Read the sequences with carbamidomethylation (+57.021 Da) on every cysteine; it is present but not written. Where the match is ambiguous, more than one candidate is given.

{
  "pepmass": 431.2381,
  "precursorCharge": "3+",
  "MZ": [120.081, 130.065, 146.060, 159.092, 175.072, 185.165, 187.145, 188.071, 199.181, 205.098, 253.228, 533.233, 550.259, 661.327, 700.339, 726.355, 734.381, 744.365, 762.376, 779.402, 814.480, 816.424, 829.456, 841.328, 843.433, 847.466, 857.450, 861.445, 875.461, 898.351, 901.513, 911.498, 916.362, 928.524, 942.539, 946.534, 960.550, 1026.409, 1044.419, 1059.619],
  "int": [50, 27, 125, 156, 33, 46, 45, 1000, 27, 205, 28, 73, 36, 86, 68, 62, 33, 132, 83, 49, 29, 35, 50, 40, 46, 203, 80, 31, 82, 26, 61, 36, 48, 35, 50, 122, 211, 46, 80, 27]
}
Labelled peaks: 205.098 is y1 +W, 175.072 is b2 +SS, 533.233 is b5 +SRD, 661.327 is b6 +K, 762.376 is b7 +T, 875.461 is b8 +I, 744.365 is b7-H2O, 857.450 is b8-H2O, 734.381 is a7, 847.466 is a8, 159.092 is Imm-W
Interpretation: SSSRDKTILVW, 0.99
Chemical formula: C57H94N16O18; Calculated monoisotopic mass: 1290.6932 Da; Precursor error: -0.6 ppm; Matched intensity: 31%; Bonds covered: 6 of 10; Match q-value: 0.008; Protein: Small ribosomal subunit protein RACK1 (rack-1, Q21215); Neutral mass: 1290.692 Da; Order not shown by the fragments: S3-D5, L9-V10

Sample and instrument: Species sampled: Caenorhabditis elegans. Experimental condition: strain: syp-4::ha(ie29); gfp::cosa-1(meIs8); genotype: HA-tagged SYP-4, GFP-tagged COSA-1; material: meiotic nuclei from germline; time: young adult (48 hours after L1); medium: peptone-enriched nematode growth medium with E. coli OP50; treatment: bait: anti-HA antibody (SYP-4::HA); extract: anti-HA immunoprecipitation, in-gel digestion. Digestion enzyme: chymotrypsin.